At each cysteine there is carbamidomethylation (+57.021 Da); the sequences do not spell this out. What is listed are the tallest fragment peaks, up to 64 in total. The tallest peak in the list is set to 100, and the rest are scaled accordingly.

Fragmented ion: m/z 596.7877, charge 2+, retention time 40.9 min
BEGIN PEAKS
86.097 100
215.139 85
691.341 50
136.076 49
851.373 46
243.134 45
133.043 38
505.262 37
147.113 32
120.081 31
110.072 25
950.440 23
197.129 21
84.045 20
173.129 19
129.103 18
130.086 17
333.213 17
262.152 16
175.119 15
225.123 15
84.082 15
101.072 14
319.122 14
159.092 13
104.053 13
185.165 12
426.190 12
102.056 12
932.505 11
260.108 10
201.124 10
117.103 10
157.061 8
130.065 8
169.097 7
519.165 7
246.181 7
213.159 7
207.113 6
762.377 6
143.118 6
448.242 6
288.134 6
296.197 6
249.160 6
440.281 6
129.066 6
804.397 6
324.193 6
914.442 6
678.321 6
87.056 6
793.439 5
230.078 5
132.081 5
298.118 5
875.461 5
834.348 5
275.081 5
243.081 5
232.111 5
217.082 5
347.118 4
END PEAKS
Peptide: ELVCWGDSVK
Assignment confidence: 0.99
PTMs: only the fixed ones | Theoretical neutral mass: 1191.5594 Da | Bond coverage: 8 of 9 | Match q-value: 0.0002 | Observed mass: 1191.561 Da | Order not fixed by the main ion series: E1-L2
Peak identities:
  147.113 y1
  246.181 y2
  333.213 y3
  448.242 y4
  505.262 y5
  691.341 y6
  851.373 y7
  426.190 y7++
  950.440 y8
  243.134 b2
  129.103 y1-H2O
  130.086 y1-NH3
  834.348 y7-NH3
  225.123 b2-H2O
  324.193 b3-H2O
  102.056 a1
  215.139 a2
  185.165 internal LV-CO
  213.159 internal LV
  232.111 internal VC-CO
  260.108 internal VC
  319.122 internal CW-CO
  347.118 internal CW
  519.165 internal CWGD
  84.045 immonium E-H2O
  84.082 immonium K-NH3
  86.097 immonium L/I
  133.043 immonium C(cam)
  159.092 immonium W

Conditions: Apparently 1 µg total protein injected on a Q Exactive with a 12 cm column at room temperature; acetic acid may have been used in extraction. Proteins were cut into peptides with trypsin. Fragmentation mode: HCD.